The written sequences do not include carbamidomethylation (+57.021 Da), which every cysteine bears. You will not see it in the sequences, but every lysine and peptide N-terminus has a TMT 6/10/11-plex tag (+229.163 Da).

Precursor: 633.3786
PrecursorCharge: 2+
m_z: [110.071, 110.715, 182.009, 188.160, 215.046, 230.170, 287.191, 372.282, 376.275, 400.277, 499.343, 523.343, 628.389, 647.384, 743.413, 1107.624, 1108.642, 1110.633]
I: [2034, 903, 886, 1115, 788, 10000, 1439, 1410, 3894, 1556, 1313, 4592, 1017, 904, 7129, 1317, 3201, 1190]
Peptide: GLVEDFK
Confidence in the match: 99%
Other candidates: none
Molecular formula: C53[13C]8H98N10[15N]2O16 | Precursor mass error: -0.5 ppm | Matched intensity: 72% | Bond coverage: 6 of 6 | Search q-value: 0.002 | Protein: Keratin, type II cytoskeletal 8 (KRT8, P05787) | Residues whose order the peaks leave open: none
Annotation:
230.170,intact tag
287.191,b1
372.282,a2
376.275,y1
400.277,b2
499.343,b3
523.343,y2
628.389,b4
743.413,b5

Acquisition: The material is from Homo sapiens. Recorded for this sample: material: lysate mix of HEK293, K-562, HepG2 cells and placenta; method: kinobeads pull-down, TMT labelled. Enzyme: trypsin.